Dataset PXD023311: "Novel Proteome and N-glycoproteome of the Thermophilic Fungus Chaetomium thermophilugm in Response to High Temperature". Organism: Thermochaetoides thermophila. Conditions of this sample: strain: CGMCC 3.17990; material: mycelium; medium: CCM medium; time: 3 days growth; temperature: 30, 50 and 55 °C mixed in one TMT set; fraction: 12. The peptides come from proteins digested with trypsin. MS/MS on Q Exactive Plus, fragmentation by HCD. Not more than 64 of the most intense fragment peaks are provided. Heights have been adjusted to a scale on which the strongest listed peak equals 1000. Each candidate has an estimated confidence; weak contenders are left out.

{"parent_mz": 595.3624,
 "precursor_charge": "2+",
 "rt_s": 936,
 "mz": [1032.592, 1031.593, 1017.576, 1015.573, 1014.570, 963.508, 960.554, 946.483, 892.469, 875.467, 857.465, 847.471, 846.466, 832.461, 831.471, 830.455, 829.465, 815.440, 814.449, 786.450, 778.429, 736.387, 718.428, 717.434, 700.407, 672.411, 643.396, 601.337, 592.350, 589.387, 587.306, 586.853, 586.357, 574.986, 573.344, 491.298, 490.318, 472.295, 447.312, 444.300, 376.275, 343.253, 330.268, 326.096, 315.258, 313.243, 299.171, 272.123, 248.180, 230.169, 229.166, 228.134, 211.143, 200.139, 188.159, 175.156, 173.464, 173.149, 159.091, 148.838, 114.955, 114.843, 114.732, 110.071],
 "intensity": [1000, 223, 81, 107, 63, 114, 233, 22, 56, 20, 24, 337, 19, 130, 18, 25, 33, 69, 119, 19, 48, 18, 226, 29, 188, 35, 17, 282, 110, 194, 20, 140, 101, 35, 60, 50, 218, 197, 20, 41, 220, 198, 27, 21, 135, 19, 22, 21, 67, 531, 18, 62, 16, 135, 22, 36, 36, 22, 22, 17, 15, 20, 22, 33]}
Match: [+229.1629]-IEEAAAK[+229.1629]
ID confidence: 80%
Close rivals: [+229.1629]-LEEAAAK[+229.1629] (prob. 10%)
Observed mass: 1188.710 Da
Fragment assignments under the best match: y1 = 376.28; y2 = 447.31; y4 = 589.39; y5 = 718.43; y6 = 847.47; b1 = 343.25; b2 = 472.30; b3 = 601.34; b6 = 814.45; y6-H2O = 829.47; a1 = 315.26; a2 = 444.30; a3 = 573.34; a6 = 786.45; prec-H2O++ = 586.36; prec-NH3++ = 586.85; EAA internal = 272.12; whole tag = 230.17